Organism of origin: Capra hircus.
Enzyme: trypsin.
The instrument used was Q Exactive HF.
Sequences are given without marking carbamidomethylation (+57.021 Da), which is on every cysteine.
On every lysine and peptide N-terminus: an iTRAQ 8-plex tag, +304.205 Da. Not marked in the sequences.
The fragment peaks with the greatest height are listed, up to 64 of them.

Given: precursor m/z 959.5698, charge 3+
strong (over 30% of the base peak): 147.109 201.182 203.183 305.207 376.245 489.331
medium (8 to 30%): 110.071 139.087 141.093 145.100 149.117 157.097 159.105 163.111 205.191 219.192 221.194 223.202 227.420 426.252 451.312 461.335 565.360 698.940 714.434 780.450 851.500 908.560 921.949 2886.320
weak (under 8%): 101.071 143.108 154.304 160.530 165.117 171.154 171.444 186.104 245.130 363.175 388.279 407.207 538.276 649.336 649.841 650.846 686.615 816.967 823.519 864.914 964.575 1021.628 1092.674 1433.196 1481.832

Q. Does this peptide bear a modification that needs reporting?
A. No modification to report.

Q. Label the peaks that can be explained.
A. 451.312 y1, 565.360 y2, 780.450 y4, 376.245 b1, 489.331 b2, 714.434 b4, 851.500 b5, 426.252 b5^2+, 964.575 b6, 698.940 b7^2+, 1092.674 b14^2+, 461.335 a2, 363.175 internal-PQH, 908.560 internal-PQHLK, 101.071 immonium Q, 110.071 immonium H, 305.207 whole tag

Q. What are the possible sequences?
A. ALPQHLKPFETLLSQNK (almost certain)

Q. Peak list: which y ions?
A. y1, y2 and y4.

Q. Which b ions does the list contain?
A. b1, b2, b4, b5, b6, b7 and b14.

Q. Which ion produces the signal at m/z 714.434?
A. The signal at m/z 714.434 is annotated b4: the first 4 residues (ALPQ), charge 1+.

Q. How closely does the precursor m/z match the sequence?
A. The expected m/z is 959.5757, making the error -6.1 ppm.